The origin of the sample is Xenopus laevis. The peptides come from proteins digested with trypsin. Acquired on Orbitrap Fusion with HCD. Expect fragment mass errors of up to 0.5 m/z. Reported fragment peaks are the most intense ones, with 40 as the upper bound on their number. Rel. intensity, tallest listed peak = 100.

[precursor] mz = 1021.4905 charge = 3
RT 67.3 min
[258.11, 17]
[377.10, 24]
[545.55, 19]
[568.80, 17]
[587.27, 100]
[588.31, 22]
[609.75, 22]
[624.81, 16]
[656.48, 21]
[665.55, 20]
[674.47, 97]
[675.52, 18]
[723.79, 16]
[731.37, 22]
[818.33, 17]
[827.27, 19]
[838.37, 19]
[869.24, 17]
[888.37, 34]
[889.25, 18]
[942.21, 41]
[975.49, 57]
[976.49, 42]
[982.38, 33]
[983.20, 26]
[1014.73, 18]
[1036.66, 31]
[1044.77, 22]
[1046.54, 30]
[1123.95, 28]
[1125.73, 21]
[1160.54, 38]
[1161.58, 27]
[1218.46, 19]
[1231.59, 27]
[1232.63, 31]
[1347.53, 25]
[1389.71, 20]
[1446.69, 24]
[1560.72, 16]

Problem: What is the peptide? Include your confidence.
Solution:
#1 VGGNRQSAGDFEEVLNSAANASATEPLTEK | 99%

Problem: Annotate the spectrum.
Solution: y(2)-H2O = 258.11, y(3) = 377.10, b(11)++ = 545.55, y(5) = 587.27, y(5) iso1 = 588.31, b(12)++ = 609.75, b(13)++ = 674.47, b(14)++ = 723.79, b(9) = 827.27, y(8) = 888.37, y(8) iso1 = 889.25, y(9) = 975.49, y(9) iso1 = 976.49, b(21)++ = 1044.77, y(10) = 1046.54, b(23)++ = 1123.95, y(11) = 1160.54, y(11) iso1 = 1161.58, b(12) = 1218.46, y(12) = 1231.59, b(13) = 1347.53, y(14) = 1389.71, b(14) = 1446.69

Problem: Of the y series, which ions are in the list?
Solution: y3, y5, y8, y9, y10, y11, y12 and y14.

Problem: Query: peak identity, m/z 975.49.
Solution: Identity of m/z 975.49: y(9) - the last 9 residues (SATEPLTEK), charge 1+.

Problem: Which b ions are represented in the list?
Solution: b9, b11, b12, b13, b14, b21 and b23.